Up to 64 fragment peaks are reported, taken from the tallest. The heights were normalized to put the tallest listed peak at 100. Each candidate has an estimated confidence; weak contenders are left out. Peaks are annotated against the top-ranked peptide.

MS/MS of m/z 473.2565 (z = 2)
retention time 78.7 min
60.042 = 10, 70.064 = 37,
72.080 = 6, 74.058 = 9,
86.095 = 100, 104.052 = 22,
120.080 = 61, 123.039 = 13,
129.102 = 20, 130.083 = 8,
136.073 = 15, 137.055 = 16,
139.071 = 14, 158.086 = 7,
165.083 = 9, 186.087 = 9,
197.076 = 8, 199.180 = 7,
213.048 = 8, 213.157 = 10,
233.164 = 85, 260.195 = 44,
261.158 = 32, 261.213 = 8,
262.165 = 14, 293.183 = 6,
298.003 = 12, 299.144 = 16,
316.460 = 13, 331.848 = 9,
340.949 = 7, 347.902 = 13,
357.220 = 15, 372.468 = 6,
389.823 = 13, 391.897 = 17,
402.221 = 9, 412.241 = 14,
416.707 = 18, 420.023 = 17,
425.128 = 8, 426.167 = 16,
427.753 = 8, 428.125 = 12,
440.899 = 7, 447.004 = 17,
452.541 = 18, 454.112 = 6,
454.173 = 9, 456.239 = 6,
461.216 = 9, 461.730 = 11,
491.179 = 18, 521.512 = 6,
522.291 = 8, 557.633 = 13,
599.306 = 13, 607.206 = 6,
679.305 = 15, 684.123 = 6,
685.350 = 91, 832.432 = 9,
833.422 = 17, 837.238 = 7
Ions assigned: 86.095 immonium L/I, 120.080 immonium F, 129.102 y1-18, 130.083 y1-17, 136.073 immonium Y, 233.164 a2, 260.195 y2, 261.158 b2, 416.707 y6^2+, 522.291 y4, 685.350 y5
Candidates:
  LFYFDLK (strong, 95%)
Modifications: none; Chemical formula: C49H68N8O11; Bonds covered: 4 of 6; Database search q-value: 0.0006; From protein: Transcription factor Pur-alpha 1 (L484_016433, W9R7X0); Protein positions: 53-59; Residues whose order the peaks leave open: F4-D5, L6-K7

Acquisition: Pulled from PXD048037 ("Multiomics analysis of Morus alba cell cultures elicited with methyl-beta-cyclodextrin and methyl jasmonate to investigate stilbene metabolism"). The analysed material came from Morus alba. Morus alba cell suspension cultures were elicited with methyl-beta-cyclodextrin plus methyl jasmonate to study stilbene biosynthesis. Elicited and control cultures were sampled over a time course, and label-free proteomics was run at 24, 48 and 72 hours alongside RNA-seq used to reannotate the genome. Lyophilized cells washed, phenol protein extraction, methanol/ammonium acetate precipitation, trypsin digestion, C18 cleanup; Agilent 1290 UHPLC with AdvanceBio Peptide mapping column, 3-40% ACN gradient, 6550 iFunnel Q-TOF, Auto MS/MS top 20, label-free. Sample conditions: material: suspension culture cells; extract: total protein, phenol extraction, tryptic digest. The digesting enzyme was trypsin. Acquisition details: instrument 6550 iFunnel Q-TOF LC/MS, fragmentation CID.